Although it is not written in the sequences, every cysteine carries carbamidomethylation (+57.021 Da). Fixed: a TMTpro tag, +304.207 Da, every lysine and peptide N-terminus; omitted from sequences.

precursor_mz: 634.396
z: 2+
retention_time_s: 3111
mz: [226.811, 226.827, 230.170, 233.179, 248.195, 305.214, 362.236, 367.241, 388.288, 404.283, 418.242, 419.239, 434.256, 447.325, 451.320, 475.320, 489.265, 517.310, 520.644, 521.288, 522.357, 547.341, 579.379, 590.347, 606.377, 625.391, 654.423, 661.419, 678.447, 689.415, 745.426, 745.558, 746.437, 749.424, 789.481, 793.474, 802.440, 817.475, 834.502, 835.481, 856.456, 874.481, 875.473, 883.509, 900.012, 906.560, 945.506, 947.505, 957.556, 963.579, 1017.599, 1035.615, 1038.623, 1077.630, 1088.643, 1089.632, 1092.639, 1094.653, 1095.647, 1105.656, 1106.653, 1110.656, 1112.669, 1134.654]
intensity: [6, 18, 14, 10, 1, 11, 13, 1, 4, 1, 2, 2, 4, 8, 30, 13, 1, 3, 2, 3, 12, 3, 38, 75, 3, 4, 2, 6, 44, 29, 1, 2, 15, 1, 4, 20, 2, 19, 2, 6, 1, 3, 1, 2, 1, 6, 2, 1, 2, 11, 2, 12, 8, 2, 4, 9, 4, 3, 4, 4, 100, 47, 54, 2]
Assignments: 451.320 is y1 +K | 522.357 is y2 +A | 579.379 is y3 +G | 678.447 is y4 +V | 793.474 is y5 +D | 906.560 is y6 +I | 362.236 is b1 +G | 475.320 is b2 +I | 590.347 is b3 +D | 689.415 is b4 +V | 746.437 is b5 +G | 817.475 is b6 +A | 661.419 is y4-NH3 | 447.325 is a2 | 789.481 is a6 | 625.391 is parent-H2O^2+ | 305.214 is cleaved tag
Best match: GIDVGAK (99%)
PTMs: only the fixed ones
Molecular formula: C44[13C]14H100N10[15N]4O16
Monoisotopic mass: 1266.7793 Da
Explained intensity: 48%
Cleavages seen: 6 of 6
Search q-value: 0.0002
Neutral mass: 1266.777 Da

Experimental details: Enzymatic digestion was performed using trypsin. Data were collected on Orbitrap Fusion Lumos.